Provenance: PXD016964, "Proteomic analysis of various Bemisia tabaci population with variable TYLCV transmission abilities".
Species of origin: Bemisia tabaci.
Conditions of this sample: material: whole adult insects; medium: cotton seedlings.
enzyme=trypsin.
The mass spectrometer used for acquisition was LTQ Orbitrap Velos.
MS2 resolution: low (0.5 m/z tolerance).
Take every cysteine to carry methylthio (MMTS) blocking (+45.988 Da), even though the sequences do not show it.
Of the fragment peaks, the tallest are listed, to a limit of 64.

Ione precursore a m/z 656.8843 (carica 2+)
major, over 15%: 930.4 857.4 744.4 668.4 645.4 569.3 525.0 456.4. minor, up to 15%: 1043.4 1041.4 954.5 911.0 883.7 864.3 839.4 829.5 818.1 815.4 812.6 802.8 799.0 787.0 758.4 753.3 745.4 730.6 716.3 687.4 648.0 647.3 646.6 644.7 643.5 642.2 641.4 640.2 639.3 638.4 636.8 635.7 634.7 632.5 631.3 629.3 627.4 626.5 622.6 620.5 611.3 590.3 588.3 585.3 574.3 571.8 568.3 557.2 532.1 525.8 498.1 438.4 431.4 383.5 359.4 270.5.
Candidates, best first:
#1 VAVLDFVIPSPR, confident, 99%
Modified residues: none
Error: -0.8 ppm
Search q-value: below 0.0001
Organism: Bemisia tabaci
Interpreted peaks:
* 456.4 = y4
* 498.1 = b5
* 569.3 = y5
* 645.4 = b6
* 648.0 = precursor-H2O²⁺
* 668.4 = y6
* 744.4 = b7
* 745.4 = b7 iso1
* 815.4 = y7
* 839.4 = b8-H2O
* 857.4 = b8
* 930.4 = y8
* 954.5 = b9
* 1041.4 = b10
* 1043.4 = y9